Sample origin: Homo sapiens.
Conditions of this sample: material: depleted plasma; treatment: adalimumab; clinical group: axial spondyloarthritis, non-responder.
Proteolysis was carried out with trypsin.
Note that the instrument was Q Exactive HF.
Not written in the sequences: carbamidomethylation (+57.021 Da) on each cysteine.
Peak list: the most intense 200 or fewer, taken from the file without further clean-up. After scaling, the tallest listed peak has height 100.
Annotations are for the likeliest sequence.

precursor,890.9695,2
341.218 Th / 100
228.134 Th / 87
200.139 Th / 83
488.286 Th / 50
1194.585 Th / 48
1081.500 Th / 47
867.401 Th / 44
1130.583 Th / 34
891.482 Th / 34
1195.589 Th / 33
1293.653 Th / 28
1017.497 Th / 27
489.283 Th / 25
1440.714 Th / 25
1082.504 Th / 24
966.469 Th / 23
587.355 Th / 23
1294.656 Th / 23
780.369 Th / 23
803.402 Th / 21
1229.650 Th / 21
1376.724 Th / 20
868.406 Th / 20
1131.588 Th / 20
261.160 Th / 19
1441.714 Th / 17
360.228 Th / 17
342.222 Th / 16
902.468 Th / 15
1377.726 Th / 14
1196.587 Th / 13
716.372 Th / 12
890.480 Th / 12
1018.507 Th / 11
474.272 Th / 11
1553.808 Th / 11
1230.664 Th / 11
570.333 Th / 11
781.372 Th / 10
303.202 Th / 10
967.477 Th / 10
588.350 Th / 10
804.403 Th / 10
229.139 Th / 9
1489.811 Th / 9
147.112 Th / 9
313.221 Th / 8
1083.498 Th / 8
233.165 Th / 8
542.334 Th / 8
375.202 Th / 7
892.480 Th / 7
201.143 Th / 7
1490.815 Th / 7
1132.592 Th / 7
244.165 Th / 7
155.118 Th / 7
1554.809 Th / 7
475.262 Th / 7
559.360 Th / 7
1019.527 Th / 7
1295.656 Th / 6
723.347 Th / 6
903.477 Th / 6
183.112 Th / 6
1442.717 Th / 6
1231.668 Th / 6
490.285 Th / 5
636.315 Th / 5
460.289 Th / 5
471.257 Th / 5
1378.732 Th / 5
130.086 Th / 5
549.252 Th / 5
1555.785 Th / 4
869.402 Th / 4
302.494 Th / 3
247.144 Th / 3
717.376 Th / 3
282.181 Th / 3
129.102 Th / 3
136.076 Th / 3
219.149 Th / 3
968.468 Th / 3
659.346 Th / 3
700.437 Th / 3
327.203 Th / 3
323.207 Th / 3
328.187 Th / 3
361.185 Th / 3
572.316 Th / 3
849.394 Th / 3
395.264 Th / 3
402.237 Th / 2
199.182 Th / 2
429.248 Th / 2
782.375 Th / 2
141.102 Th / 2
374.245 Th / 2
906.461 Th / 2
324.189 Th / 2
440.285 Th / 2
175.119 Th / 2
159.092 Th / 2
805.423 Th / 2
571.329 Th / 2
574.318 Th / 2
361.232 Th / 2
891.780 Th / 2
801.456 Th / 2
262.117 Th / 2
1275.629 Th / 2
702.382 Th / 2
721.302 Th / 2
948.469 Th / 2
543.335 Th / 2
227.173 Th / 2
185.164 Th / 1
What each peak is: y1 147.112, y3 303.202, y4 489.283, y5 636.315, y6 723.347, y7 780.369, y8 867.401, y9 966.469, y10 1081.500, y11 1194.585, y12 1293.653, y13 1440.714, y14 1553.808, b2 228.134, b3 341.218, b4 488.286, b5 587.355, b6 700.437, y1-H2O 129.102, y1-NH3 130.086, y5-CH4SO 572.316, y6-CH4SO 659.346, y7-CH4SO 716.372, y8-CH4SO 803.402, y8-H2O 849.394, y9-CH4SO 902.468, y9-H2O 948.469, y10-CH4SO 1017.497, y11-CH4SO 1130.583, y12-CH4SO 1229.650, y13-CH4SO 1376.724, y14-CH4SO 1489.811, b3-H2O 323.207, b3-NH3 324.189, b4-NH3 471.257, b5-NH3 570.333, b12-NH3 1275.629, a2 200.139, a3 313.221, a4 460.289, a5 559.360, IL-CO internal 199.182, FV-CO internal 219.149, IL internal 227.173, LF-CO internal 233.165, FV internal 247.144, LF internal 261.160, VID internal 328.187, LFV internal 360.228, ILF internal 374.245, immonium W 159.092, a2 iso1 201.143, b2 iso1 229.139, b3 iso1 342.222, LFV internal iso1 361.232, y4 iso1 490.285, y7-CH4SO iso1 717.376, y7 iso1 781.372, y7 iso2 782.375, y8-CH4SO iso1 804.403, y8 iso1 868.406, y8 iso2 869.402, y9-CH4SO iso1 903.477, y9 iso1 967.477, y10-CH4SO iso1 1018.507, y10 iso1 1082.504, y11-CH4SO iso1 1131.588, y11-CH4SO iso2 1132.592, y11 iso1 1195.589, y11 iso2 1196.587, y12-CH4SO iso1 1230.664, y12-CH4SO iso2 1231.668, y12 iso1 1294.656, y12 iso2 1295.656, y13-CH4SO iso1 1377.726, y13-CH4SO iso2 1378.732, y13 iso1 1441.714, y13 iso2 1442.717, y14-CH4SO iso1 1490.815, y14 iso1 1554.809
Top candidate: NILFVIDVSGSM[Oxidation]WGVK (99%)
Modifications: oxidation on M12; Elemental formula: C82H129N19O23S; Intensity explained: 87%; Cleavages seen: 13 of 15; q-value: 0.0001; Taxon: Homo sapiens; Order not shown by the fragments: N1-I2, G14-V15